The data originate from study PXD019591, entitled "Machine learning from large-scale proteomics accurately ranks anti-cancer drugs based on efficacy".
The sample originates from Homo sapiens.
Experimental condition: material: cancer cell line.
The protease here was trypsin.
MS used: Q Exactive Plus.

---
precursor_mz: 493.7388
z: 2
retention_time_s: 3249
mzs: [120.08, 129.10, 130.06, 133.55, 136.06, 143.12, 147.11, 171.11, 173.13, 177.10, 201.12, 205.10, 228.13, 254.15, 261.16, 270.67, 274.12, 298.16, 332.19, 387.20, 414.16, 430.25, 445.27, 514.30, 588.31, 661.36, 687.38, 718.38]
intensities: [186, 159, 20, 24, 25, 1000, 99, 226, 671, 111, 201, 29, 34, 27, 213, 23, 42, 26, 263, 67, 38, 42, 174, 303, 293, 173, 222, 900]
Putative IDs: {"GLGFS(+79.97)IAGGK": "almost certain"}
Mods: phosphorylation on S5; Molecular formula: C41H68N11O15P; Calculated mass: 985.4634 Da; Mass error: -0.4 ppm; Bonds covered: 6 of 9; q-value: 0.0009; Source protein: Protein scribble homolog (SCRIB, Q14160); Position in protein: 871-880; Species: Homo sapiens; Measured neutral mass: 985.463 Da; Stretches of unproven order: G1-L2, F4-S5
Annotation:
- imm. F, 120.08
- y1-H2O+, 129.10
- a2+, 143.12
- y1+, 147.11
- b2+, 171.11
- internal GF-CO, 177.10
- internal GF, 205.10
- b3+, 228.13
- y3+, 261.16
- y4+, 332.19
- y5+, 445.27
- y6-H3PO4+, 514.30
- y7-H3PO4+, 661.36
- y8-H3PO4+, 718.38